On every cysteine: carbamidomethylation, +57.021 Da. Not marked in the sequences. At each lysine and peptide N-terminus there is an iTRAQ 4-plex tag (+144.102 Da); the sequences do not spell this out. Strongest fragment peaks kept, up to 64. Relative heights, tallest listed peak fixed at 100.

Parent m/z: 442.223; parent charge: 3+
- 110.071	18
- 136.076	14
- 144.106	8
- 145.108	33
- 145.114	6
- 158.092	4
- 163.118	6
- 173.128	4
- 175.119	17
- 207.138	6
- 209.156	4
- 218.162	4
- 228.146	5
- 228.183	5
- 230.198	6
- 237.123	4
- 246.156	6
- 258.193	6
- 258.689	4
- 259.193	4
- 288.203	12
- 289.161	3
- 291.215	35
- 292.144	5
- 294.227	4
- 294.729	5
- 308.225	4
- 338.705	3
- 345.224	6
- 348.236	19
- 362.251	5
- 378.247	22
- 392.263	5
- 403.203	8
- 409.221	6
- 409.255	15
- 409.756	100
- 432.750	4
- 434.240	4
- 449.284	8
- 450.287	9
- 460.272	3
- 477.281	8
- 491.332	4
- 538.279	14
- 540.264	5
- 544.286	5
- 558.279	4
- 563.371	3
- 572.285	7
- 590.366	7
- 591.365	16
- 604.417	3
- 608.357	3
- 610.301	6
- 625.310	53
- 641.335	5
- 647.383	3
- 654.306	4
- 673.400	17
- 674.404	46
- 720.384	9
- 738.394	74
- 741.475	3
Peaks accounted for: 175.12 = y1, 289.16 = y2, 403.20 = y3, 540.26 = y4, 654.31 = y5, 246.16 = b1, 409.22 = b2, 572.29 = b3, 158.09 = y1-NH3, 218.16 = a1, 544.29 = a3, 110.07 = immonium H, 136.08 = immonium Y, 145.11 = whole tag
Rank 1: TYYVNHNNR
Est. probability: 90%
Molecular formula: C55[13C]3H85N18[15N]O17
Matched intensity: 18%
Backbone bonds with an ion: 8 of 8
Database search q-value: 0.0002
Neutral mass: 1323.647 Da

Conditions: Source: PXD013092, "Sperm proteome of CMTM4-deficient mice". Sample species: Mus musculus. The sample: material: sperm; itraq mix: Cmtm4 knockout and wild type. The digestion used trypsin. Instrument for these spectra: Q Exactive.